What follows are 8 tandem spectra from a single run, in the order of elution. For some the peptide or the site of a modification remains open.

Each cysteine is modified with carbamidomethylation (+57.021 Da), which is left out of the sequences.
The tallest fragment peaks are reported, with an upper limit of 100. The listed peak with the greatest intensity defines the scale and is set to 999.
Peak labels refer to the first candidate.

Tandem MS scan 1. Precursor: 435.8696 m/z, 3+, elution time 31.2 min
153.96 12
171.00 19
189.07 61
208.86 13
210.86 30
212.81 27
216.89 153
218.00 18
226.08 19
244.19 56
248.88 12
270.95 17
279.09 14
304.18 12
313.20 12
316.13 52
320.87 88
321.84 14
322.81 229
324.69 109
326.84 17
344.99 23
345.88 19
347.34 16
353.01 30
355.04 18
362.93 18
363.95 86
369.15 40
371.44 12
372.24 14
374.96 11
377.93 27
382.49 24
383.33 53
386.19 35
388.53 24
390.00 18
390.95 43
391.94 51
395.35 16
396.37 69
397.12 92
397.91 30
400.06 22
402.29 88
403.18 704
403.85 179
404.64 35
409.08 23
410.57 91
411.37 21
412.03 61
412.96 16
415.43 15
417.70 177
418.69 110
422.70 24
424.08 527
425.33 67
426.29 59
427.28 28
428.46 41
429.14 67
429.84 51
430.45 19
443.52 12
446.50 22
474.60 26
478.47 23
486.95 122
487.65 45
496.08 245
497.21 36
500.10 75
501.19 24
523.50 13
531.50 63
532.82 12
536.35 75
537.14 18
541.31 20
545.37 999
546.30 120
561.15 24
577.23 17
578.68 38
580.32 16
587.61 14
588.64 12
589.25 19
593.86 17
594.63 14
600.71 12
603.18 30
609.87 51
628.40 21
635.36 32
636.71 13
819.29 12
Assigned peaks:
a2 189.07
b2 216.89
b3 316.13
y9+++ 363.95
y6++ 396.37
parent-H3PO4+++ 403.18
b7++ 410.57
y8-H2O++ 486.95
y8++ 496.08
b10-H3PO4++ 531.50
y9++ 545.37
y10++ 609.87
Proposed peptides:
#1 SEVQAHS[+79.9663]PSRK 0.90
Monoisotopic mass: 1304.5874 Da; Backbone bonds with an ion: 5 of 10; Observed mass: 1304.587 Da; Stretches of unproven order: Q4-A5, H6-S7, P8-K11

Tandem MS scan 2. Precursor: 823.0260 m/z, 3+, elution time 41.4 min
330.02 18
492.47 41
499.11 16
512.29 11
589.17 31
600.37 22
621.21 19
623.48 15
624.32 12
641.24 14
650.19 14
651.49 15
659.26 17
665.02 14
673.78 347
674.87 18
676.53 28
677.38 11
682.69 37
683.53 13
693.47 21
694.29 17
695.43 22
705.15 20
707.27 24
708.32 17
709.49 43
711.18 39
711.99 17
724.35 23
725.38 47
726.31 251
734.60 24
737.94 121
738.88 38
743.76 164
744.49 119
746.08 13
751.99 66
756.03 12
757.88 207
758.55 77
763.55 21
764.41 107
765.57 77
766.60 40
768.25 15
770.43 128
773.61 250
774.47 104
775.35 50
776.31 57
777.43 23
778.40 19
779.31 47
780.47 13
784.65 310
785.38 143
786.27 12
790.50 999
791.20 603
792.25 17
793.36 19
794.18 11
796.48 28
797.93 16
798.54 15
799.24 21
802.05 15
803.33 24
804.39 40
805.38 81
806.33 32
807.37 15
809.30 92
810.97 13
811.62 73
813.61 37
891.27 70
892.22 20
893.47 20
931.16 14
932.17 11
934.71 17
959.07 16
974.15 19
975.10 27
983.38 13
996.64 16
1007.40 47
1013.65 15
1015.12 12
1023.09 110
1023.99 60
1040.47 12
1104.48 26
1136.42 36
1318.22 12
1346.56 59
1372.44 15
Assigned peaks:
b6-H3PO4 589.17
y5 600.37
y20-H2O+++ 737.94
y20+++ 743.76
parent-H3PO4+++ 790.50
b14++ 791.20
y16++ 891.27
y18++ 1023.09
Proposed peptides:
#1 AS[+79.9663]PSPS[+79.9663]PSEARQEPASKPDVNR 0.25
#2 ASPS[+79.9663]PS[+79.9663]PSEARQEPASKPDVNR 0.10
#3 other 0.65
Observed mass: 2466.056 Da

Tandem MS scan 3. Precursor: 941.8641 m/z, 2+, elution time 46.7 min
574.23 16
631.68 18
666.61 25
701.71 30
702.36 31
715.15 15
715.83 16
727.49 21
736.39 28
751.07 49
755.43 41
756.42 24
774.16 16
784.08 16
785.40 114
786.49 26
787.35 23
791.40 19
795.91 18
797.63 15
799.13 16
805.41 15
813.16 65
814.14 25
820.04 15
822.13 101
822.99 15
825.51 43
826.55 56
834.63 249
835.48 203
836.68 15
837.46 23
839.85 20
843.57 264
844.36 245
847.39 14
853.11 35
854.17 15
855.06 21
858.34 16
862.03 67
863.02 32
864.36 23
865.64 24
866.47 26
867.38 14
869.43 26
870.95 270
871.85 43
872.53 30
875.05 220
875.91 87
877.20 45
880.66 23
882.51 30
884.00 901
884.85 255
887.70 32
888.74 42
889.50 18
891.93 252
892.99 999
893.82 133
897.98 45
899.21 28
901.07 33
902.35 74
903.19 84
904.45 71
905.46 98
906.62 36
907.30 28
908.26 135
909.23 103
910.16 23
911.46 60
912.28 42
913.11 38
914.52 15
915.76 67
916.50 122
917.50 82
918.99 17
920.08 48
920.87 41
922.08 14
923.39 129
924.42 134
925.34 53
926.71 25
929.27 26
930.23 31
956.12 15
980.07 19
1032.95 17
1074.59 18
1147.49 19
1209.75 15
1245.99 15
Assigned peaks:
y14-H3PO4++ 785.40
y14++ 834.63
parent-H3PO4++ 892.99
Proposed peptides:
#1 NTS[+79.9663]AS[+79.9663]DEDERLSVGSR 0.95
Monoisotopic mass: 1881.7143 Da; Backbone bonds with an ion: 1 of 15; Observed mass: 1881.714 Da; Stretches of unproven order: N1-T2, S3-R16

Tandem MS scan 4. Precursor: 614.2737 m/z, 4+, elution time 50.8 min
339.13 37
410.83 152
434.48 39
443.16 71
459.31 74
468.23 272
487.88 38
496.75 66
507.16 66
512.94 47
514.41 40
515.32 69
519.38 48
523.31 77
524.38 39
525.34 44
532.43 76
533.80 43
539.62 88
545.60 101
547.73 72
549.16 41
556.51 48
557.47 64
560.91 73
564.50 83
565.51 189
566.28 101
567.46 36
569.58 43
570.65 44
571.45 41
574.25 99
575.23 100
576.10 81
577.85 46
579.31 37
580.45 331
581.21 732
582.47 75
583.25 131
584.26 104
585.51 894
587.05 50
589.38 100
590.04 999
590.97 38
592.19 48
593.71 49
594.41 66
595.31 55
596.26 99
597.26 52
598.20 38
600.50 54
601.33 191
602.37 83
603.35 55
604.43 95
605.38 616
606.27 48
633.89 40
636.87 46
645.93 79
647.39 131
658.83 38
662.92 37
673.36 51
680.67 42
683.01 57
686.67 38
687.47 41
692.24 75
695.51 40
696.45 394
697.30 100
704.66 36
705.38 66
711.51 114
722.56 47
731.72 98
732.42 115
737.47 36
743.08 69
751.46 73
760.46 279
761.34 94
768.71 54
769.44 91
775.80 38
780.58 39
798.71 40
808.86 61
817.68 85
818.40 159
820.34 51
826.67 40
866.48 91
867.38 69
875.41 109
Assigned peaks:
b8++ 410.83
b9++ 468.23
parent-H3PO4++++ 590.04
y11-H3PO4++ 647.39
y11++ 696.45
b7 705.38
y13-H3PO4++ 711.51
y12++ 731.72
y13++ 760.46
b8 820.34
y15++ 875.41
Proposed peptides:
#1 LQHTGPADDGATRS[+79.9663]PS[+79.9663]IDSIQK 0.55
#2 LQHTGPADDGATRS[+79.9663]PSIDS[+79.9663]IQK 0.25
#3 LQHTGPADDGATRSPS[+79.9663]IDS[+79.9663]IQK 0.10
#4 LQHTGPADDGAT[+79.9663]RS[+79.9663]PSIDSIQK 0.05
Observed mass: 2453.066 Da

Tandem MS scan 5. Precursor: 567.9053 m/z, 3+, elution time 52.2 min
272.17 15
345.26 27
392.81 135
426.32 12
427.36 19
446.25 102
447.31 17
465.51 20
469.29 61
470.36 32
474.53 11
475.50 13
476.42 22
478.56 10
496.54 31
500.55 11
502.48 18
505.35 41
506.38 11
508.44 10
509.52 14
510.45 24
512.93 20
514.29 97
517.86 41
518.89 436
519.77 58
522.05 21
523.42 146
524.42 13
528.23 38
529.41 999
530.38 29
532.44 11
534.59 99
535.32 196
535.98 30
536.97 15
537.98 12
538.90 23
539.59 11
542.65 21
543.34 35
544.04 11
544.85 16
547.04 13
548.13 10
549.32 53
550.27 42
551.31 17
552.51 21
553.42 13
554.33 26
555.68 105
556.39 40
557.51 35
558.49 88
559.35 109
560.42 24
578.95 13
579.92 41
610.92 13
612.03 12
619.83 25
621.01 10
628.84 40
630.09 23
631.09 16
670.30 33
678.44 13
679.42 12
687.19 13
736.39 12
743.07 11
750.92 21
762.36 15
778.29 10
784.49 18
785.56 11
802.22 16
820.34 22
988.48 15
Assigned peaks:
y3 345.26
y8++ 392.81
y4 446.25
y4 isotope 447.31
y9++ 476.42
b11-H3PO4++ 523.42
parent-H3PO4+++ 535.32
y5 559.35
y5 isotope 560.42
b12-H3PO4++ 579.92
b12++ 628.84
b8-H3PO4 820.34
Proposed peptides:
#1 GSHS[+79.9663]QSSS[+79.9663]PGALTLGR 0.40
#2 GS[+79.9663]HSQSSS[+79.9663]PGALTLGR 0.35
#3 GSHSQS[+79.9663]SS[+79.9663]PGALTLGR 0.10
Observed mass: 1700.694 Da

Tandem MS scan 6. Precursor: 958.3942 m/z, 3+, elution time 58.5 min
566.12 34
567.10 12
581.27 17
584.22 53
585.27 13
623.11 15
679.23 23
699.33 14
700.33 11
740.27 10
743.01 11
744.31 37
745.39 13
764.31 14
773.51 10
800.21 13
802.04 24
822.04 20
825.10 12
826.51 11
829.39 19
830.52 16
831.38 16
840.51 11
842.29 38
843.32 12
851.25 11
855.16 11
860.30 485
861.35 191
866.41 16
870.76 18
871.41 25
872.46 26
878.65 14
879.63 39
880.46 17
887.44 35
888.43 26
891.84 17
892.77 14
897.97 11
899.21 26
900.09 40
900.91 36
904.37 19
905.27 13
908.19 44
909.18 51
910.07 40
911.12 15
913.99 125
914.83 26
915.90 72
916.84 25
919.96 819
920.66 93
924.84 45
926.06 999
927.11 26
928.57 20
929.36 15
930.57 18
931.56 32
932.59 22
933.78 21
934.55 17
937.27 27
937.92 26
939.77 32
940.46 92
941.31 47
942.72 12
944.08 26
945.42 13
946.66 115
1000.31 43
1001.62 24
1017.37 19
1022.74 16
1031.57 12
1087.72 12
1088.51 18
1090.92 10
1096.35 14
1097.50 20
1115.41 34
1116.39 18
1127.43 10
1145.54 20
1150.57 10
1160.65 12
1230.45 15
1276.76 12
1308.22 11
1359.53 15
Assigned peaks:
y4 584.22
y4 isotope 585.27
y12++ 744.31
y15-H2O++ 919.96
y15-NH3++ 920.66
parent-H3PO4+++ 926.06
b17++ 937.27
y9 1115.41
y9 isotope 1116.39
b21++ 1145.54
Proposed peptides:
#1 RSPQGSSESTS[+79.9663]SDKEDDEATDYVFR 0.45
#2 RSPQGSSESTSS[+79.9663]DKEDDEATDYVFR 0.45
Observed mass: 2872.161 Da

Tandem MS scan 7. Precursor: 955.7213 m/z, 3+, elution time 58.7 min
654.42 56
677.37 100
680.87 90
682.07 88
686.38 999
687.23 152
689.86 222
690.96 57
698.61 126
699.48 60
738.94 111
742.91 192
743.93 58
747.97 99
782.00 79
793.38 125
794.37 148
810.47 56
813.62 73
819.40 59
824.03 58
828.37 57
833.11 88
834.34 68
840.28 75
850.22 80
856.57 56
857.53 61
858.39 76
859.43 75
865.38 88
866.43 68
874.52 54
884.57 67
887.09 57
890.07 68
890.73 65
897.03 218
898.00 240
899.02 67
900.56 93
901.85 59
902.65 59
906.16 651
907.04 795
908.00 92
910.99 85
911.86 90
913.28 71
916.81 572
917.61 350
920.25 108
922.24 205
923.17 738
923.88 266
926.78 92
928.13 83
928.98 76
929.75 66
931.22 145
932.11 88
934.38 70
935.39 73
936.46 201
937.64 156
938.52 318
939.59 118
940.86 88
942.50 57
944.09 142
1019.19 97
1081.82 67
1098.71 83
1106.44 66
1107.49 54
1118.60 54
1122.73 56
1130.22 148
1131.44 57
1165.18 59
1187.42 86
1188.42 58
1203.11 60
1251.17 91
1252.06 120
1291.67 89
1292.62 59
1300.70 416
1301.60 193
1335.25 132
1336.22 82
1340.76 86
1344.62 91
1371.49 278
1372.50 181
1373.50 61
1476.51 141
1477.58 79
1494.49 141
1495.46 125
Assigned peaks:
y13++ 686.38
b13-H2O++ 738.94
y14++ 742.91
b13++ 747.97
y15++ 793.38
b16-H3PO4++ 819.40
b6 833.11
y17++ 865.38
b17++ 916.81
b7 920.25
parent-H3PO4+++ 923.17
y8 936.46
y10 1130.22
y11 1187.42
y11 isotope 1188.42
b23++ 1251.17
b24-H2O++ 1291.67
b24++ 1300.70
y13 1371.49
y13 isotope 1372.50
b13 1494.49
b13 isotope 1495.46
Proposed peptides:
#1 S[+79.9663]RTLS[+79.9663]QSSESGTLPSGPPGHTM[+15.9949]EVSC 0.15
#2 SRTLS[+79.9663]QS[+79.9663]SESGTLPSGPPGHTM[+15.9949]EVSC 0.10
#3 SRTLS[+79.9663]QSS[+79.9663]ESGTLPSGPPGHTM[+15.9949]EVSC 0.10
#4 SRT[+79.9663]LS[+79.9663]QSSESGTLPSGPPGHTM[+15.9949]EVSC 0.10
#5 other 0.55
Observed mass: 2864.142 Da

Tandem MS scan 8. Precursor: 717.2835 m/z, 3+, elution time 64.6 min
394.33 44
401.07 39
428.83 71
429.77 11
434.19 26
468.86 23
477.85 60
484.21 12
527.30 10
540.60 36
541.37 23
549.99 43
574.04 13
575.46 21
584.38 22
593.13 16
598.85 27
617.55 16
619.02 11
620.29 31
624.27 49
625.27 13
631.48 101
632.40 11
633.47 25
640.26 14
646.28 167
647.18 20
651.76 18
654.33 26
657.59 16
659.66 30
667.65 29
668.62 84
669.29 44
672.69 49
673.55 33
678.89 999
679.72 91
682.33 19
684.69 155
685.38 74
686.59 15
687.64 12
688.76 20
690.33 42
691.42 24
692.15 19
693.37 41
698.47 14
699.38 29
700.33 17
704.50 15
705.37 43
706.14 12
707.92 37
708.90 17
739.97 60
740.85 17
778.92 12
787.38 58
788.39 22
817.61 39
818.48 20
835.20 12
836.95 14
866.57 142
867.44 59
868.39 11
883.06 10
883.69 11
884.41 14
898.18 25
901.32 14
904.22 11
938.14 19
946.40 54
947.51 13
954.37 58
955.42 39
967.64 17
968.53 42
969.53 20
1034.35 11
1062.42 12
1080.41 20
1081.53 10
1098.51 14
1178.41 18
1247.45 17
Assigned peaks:
b3-H2O 401.07
y8-H3PO4++ 428.83
y8++ 477.85
b9-H3PO4++ 549.99
y15+++ 631.48
b10-H3PO4++ 633.47
b5-H2O 654.33
parent-H3PO4+++ 684.69
y6 690.33
y12++ 739.97
y7 787.38
y7 isotope 788.39
y14++ 866.57
y15++ 946.40
y8 954.37
y8 isotope 955.42
Proposed peptides:
#1 EECPRPM[+15.9949]S[+79.9663]IS[+79.9663]PPDFSPK 0.95
Monoisotopic mass: 2148.8299 Da; Backbone bonds with an ion: 6 of 16; Observed mass: 2148.829 Da; Stretches of unproven order: P4-R5, P6-I9, P12-K17

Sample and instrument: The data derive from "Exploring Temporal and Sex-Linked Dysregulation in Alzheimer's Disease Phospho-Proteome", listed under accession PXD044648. Taxon: Mus musculus. Hippocampus lysed in 2% SDS with protease/phosphatase inhibitors, FASP digestion with LysC/trypsin, C18 desalting, TiO2 phosphopeptide enrichment; 300 ng injected, randomized; NanoAcquity UPLC with Orbitrap Elite LC-MS/MS. The protein sample was treated with trypsin for digestion. Fragment spectra were generated by CID and measured on LTQ Orbitrap Elite. Low-resolution MS/MS; allow 0.5 m/z on fragment masses.